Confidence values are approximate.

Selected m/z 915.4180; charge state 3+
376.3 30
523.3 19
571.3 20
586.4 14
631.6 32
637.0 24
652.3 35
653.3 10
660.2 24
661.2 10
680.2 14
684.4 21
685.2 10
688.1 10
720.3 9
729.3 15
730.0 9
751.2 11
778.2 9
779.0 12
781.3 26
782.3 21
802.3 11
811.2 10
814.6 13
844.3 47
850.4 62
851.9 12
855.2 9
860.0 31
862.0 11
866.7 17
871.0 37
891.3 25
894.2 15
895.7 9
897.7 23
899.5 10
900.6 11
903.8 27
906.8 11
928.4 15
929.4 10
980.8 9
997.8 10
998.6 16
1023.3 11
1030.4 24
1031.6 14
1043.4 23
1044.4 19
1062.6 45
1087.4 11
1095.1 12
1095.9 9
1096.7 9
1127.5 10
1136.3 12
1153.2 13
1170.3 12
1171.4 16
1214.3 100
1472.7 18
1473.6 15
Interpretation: [+229.1629]-ELVLS[+79.9663]S[+79.9663]PEDLTQDFEEM[+15.9949]K[+229.1629]
Confidence in the match: secure
Mods: a TMT 6/10/11-plex tag on the N-terminus, phosphorylation on S5, phosphorylation on S6, oxidation on M17 and a TMT 6/10/11-plex tag on K18 | Precursor error: -1.3 ppm | Intensity explained: 39% | Bonds covered: 12 of 17 | Taxon: Homo sapiens | Neutral mass: 2743.232 Da | Residues whose order the peaks leave open: E1-V3, S5-E8
Fragment ions: 376.3 y1+, 523.3 y2+, 571.3 b3+, 586.4 y7++, 631.6 b9-H3PO4++, 652.3 y3+, 653.3 y3+ isotope, 680.2 b9++, 684.4 b4+, 685.2 b4+ isotope, 751.2 y10++, 781.3 y4+, 802.3 b12-H3PO4++, 860.0 b13-H3PO4++, 928.4 y5+, 929.4 y5+ isotope, 997.8 b15-H3PO4++, 1043.4 y6+, 1044.4 y6+ isotope, 1062.6 b16-H3PO4++, 1087.4 y15++ or a7+, 1171.4 y7+, 1472.7 b10+, 1473.6 b10+ isotope

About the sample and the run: Taxon: Homo sapiens. Nuclear/cytosolic fractionation; LysC/trypsin digestion, TMT labelling and pooling, Fe-NTA phosphopeptide enrichment, high-pH reversed-phase fractionation (6 fractions); nanoLC on Accucore150 C18, Orbitrap Fusion Lumos, SPS-MS3 TMT. The sample: strain: HEK293T; material: cells; extract: phosphopeptide enrichment (Fe-NTA); fraction: 4. The protein sample was treated with trypsin for digestion. Instrument: Orbitrap Fusion Lumos, CID. Low-resolution MS/MS; allow 0.5 m/z on fragment masses.